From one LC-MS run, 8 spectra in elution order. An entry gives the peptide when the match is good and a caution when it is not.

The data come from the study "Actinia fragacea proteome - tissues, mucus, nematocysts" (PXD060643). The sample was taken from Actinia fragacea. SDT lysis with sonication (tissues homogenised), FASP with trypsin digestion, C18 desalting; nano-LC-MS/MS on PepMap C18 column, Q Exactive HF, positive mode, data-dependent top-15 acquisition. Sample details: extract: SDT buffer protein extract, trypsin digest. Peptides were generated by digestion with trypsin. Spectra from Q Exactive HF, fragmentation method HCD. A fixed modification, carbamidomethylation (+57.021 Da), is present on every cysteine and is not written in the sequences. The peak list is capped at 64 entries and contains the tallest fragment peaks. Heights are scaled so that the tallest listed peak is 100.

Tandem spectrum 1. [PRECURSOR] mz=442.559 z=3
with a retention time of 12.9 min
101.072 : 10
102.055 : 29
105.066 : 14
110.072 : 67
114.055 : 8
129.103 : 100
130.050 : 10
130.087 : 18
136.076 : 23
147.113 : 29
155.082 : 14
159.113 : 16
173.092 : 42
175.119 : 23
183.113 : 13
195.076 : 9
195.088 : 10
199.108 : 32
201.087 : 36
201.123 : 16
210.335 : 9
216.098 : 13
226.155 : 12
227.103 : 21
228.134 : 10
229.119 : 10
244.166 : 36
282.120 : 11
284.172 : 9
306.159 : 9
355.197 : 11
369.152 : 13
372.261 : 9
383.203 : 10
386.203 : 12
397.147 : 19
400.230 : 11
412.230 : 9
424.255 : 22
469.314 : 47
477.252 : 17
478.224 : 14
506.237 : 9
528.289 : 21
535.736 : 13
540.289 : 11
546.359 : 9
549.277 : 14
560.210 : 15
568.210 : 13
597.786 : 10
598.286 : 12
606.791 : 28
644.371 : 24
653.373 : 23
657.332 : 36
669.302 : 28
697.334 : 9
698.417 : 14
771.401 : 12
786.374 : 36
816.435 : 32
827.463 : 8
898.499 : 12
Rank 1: IDSGHYIQAGHK [0.99]
Matched peaks:
ion	m/z
y1	147.11
y2	284.17
y4	412.23
y5	540.29
y6	653.37
y7	816.44
y8²⁺	477.25
y10²⁺	549.28
y11²⁺	606.79
b2	229.12
b7	786.37
y1-H2O	129.10
y1-NH3	130.09
y11-H2O²⁺	597.79
a2	201.12
int. SGH	282.12
int. DSGH	397.15
Q immonium	101.07
H immonium	110.07
Y immonium	136.08
y11-H2O²⁺ M+1	598.29

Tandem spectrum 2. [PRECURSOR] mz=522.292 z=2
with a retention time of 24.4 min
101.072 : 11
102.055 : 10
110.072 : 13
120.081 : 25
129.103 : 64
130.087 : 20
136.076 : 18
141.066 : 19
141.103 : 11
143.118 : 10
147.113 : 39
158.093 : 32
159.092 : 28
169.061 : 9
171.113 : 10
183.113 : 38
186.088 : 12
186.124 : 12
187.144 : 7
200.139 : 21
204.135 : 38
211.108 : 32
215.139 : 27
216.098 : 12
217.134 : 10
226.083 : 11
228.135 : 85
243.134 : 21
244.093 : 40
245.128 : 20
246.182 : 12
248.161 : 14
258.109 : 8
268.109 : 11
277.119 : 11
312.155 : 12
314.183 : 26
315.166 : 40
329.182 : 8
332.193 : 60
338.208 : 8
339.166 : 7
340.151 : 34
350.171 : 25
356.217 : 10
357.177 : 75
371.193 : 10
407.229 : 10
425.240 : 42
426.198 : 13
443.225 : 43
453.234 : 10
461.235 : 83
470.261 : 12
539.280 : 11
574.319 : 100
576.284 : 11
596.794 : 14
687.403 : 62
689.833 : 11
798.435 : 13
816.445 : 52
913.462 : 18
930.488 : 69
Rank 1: INELIEQGK [0.99]
Matched peaks:
ion	m/z
y1	147.11
y2	204.14
y3	332.19
y4	461.24
y5	574.32
y6	687.40
y7	816.45
y8	930.49
b2	228.14
b3	357.18
b4	470.26
y1-H2O	129.10
y1-NH3	130.09
y2-H2O	186.12
y3-H2O	314.18
y3-NH3	315.17
y4-H2O	443.23
y7-H2O	798.44
y8-NH3	913.46
b2-NH3	211.11
b3-H2O	339.17
b3-NH3	340.15
b4-NH3	453.23
a2	200.14
a3	329.18
int. QG-CO	158.09
int. QG	186.09
int. EL-CO	215.14
int. NE-CO	216.10
int. NE-H2O	226.08
int. EL	243.13
int. NE	244.09
int. EQ	258.11
int. ELI-H2O	338.21
int. ELI	356.22
int. IEQ	371.19
Q immonium	101.07
E immonium	102.06

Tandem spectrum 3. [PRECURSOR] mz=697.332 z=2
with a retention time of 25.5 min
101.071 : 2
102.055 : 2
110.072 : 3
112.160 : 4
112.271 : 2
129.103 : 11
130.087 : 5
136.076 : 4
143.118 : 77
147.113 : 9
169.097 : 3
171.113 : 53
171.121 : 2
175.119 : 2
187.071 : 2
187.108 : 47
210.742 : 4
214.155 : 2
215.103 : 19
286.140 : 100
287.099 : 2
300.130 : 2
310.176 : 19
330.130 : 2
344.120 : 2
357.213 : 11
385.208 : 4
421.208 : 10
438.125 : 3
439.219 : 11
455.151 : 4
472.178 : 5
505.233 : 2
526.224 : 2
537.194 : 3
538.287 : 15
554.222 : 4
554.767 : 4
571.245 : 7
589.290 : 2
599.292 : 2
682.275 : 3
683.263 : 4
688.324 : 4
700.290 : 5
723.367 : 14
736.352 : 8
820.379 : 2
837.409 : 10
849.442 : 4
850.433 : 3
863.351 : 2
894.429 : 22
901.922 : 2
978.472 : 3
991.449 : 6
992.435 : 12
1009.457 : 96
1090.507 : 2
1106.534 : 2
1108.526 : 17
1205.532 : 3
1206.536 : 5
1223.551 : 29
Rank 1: AVDVN[Deamidated]GNGQVEYK [0.99]
Matched peaks:
ion	m/z
y1	147.11
y2	310.18
y3	439.22
y4	538.29
y6	723.37
y7	837.41
y8	894.43
y9	1009.46
y9²⁺	505.23
y10	1108.53
y10²⁺	554.77
y11	1223.55
b2	171.11
b3	286.14
b4	385.21
y1-H2O	129.10
y1-NH3	130.09
y3-H2O	421.21
y7-NH3	820.38
y9-H2O	991.45
y9-NH3	992.44
y10-H2O	1090.51
y11-H2O	1205.53
y11-NH3	1206.54
a2	143.12
a4	357.21
precursor-H2O²⁺	688.32
int. VD-CO	187.11
int. VD	215.10
int. N[Deamidated]GN	287.10
int. NGQ	300.13
int. DVN[Deamidated]	330.13
int. N[Deamidated]GNG	344.12
Q immonium	101.07
E immonium	102.06
Y immonium	136.08

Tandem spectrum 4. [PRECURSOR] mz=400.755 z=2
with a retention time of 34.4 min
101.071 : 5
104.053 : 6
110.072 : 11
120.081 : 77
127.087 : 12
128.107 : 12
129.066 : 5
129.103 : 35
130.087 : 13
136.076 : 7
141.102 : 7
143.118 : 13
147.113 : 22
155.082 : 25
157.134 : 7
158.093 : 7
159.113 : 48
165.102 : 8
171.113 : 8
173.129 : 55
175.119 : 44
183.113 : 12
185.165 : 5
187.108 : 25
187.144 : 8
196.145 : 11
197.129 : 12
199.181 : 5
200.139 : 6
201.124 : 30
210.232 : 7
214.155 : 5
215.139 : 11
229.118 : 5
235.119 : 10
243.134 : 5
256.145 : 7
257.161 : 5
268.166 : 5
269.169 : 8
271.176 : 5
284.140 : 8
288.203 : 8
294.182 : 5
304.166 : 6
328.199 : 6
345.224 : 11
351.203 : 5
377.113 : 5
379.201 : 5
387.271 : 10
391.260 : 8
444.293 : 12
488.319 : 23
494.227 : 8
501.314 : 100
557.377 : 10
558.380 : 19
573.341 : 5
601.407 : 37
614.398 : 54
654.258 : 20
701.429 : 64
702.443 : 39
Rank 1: VSIGVGLR [0.99]
Matched peaks:
ion	m/z
y1	175.12
y2	288.20
y3	345.22
y4	444.29
y5	501.31
y6	614.40
y7	701.43
b2	187.11
y1-NH3	158.09
y2-NH3	271.18
y3-NH3	328.20
a2	159.11

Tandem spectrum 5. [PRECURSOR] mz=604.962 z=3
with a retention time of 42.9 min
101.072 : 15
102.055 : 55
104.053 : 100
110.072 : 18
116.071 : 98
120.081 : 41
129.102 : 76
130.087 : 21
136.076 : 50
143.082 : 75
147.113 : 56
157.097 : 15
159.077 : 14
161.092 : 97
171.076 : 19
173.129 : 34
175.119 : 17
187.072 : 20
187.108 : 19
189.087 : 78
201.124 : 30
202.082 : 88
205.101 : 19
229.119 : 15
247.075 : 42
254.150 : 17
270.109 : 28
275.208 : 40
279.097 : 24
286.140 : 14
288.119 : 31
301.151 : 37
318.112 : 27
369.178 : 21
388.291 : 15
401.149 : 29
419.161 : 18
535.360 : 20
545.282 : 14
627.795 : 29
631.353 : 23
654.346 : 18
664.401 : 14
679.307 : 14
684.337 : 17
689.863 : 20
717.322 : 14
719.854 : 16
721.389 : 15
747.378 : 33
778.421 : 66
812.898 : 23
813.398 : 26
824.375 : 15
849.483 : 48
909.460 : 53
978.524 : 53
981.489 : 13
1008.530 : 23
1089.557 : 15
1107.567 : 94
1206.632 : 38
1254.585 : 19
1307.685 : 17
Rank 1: not identified

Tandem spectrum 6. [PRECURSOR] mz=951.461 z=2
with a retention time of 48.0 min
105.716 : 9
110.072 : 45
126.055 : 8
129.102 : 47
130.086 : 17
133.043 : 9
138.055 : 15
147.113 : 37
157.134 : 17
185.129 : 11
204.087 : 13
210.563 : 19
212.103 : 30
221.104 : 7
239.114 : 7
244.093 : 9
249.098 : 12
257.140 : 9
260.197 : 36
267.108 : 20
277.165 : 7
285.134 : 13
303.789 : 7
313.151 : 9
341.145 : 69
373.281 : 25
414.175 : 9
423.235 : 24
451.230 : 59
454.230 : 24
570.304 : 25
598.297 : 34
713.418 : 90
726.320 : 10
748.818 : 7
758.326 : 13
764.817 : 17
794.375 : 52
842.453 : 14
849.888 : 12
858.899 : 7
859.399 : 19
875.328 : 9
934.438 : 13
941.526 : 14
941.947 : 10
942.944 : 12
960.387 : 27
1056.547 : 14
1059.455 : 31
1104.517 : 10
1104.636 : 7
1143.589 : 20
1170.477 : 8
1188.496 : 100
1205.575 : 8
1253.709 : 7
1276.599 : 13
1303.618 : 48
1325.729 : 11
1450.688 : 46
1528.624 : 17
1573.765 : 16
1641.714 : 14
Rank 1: AIEHFCSDVEPNELLK at M+1 [0.99]
Matched peaks:
ion	m/z
y1	147.11
y2	260.20
y3	373.28
y6	713.42
y7	842.45
y8	941.53
y9	1056.55
y10	1143.59
y11	1303.62
y12	1450.69
y13²⁺	794.38
y14²⁺	858.90
b2	185.13
b4	451.23
b5	598.30
b6	758.33
b8	960.39
b9	1059.46
b10	1188.50
b13	1528.62
b13²⁺	764.82
b14	1641.71
y1-H2O	129.10
y1-NH3	130.09
y14-H2O²⁺	849.89
b10-H2O	1170.48
a2	157.13
a4	423.24
a5	570.30
precursor-H2O²⁺	941.95
int. PN	212.10
int. EH-CO	239.11
int. NE	244.09
int. EH-H2O	249.10
int. HF-CO	257.14
int. EH	267.11
int. HF	285.13
int. EPN	341.15
int. EHF	414.18
int. PNEL	454.23
H immonium	110.07
C(cam) immonium	133.04
y14²⁺ M+1	859.40

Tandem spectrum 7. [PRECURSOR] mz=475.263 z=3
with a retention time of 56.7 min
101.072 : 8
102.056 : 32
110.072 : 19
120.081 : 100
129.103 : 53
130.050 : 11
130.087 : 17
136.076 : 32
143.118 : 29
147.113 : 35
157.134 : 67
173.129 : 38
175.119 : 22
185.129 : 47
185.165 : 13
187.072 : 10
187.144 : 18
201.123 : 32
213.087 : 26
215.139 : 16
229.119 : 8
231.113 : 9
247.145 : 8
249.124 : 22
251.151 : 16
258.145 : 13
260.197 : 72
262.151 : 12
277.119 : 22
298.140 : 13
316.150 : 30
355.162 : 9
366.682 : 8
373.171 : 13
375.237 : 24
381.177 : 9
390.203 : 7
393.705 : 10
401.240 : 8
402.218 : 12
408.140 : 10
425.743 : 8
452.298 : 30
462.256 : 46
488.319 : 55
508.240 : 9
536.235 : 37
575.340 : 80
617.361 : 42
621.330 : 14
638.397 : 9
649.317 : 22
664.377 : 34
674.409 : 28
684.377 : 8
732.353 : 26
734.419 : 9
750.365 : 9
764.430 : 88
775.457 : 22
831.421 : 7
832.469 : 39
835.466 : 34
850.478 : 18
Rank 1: KEDYLTVLSDLK [0.99]
Matched peaks:
ion	m/z
y1	147.11
y2	260.20
y4	462.26
y5	575.34
y6	674.41
y7	775.46
b2	258.15
b3	373.17
b4	536.24
b5	649.32
b6	750.37
y1-H2O	129.10
y1-NH3	130.09
b3-H2O	355.16
b6-H2O	732.35
b6-H2O²⁺	366.68
b7-H2O	831.42
a4	508.24
int. LSD-H2O	298.14
int. LSD	316.15
int. TVLS	401.24
int. EDY	408.14
E immonium	102.06
Y immonium	136.08

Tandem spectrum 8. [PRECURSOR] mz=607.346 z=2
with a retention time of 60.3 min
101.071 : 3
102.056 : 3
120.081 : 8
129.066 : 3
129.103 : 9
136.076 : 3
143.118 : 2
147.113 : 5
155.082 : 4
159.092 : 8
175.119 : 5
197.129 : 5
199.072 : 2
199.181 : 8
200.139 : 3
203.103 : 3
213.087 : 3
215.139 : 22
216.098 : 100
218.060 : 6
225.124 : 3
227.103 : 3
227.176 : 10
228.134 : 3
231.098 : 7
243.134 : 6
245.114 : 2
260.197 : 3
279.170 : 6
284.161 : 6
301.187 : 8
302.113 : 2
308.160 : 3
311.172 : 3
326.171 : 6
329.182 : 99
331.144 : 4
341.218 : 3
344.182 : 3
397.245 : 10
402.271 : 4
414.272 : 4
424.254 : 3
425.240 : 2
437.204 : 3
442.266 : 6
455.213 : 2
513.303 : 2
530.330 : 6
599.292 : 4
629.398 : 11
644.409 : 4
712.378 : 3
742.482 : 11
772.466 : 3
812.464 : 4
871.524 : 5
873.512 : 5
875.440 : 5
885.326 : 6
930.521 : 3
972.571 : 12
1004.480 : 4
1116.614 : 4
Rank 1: PGWTQSIVIGR [0.60] or DPKTRNEILK [0.20] or other [0.20]
Matched peaks for the leading candidate:
ion	m/z
y1	175.12
y6	644.41
y7	772.47
y8	873.51
y10	1116.61
b2	155.08
Q immonium	101.07
W immonium	159.09